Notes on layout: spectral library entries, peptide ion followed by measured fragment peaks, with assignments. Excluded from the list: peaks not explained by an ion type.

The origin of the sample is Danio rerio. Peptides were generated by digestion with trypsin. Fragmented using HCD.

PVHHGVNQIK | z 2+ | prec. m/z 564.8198
129.103 (27)[y1-H2O]  130.087 (22)[y1-NH3]
147.113 (39)[y1]  169.134 (34)[a2]
179.119 (4)[b2-H2O]  195.089 (4)[int. HG]
197.129 (10)[b2]  237.135 (13)[int. VH]
243.110 (11)[int. NQ]  247.133 (8)[int. HH-CO]
260.198 (16)[y2]  275.126 (22)[int. HH]
316.177 (4)[b3-H2O]  334.188 (36)[b3]
371.194 (14)[b7++]  398.228 (45)[y7++]
399.200 (6)[int. GVNQ]  408.200 (6)[int. HGVN]
426.218 (6)[b8-H2O++]  426.711 (10)[b8-NH3++]
435.224 (58)[b8++]  443.252 (10)[a4]
458.247 (5)[y8-NH3++]  466.758 (78)[y8++]
471.248 (12)[b4]  502.300 (13)[y4]
516.293 (10)[y9++]  528.270 (7)[b5]
555.814 (6)[precursor-H2O++]  556.309 (5)[precursor-NH3++]
601.367 (6)[y5]  627.338 (9)[b6]
641.365 (4)[y6-NH3]  658.390 (68)[y6]
741.381 (21)[b7]  778.425 (8)[y7-NH3]
795.450 (100)[y7]  841.447 (5)[a8]
869.440 (44)[b8]  932.510 (29)[y8]
982.529 (8)[b9]
Confidence: 99%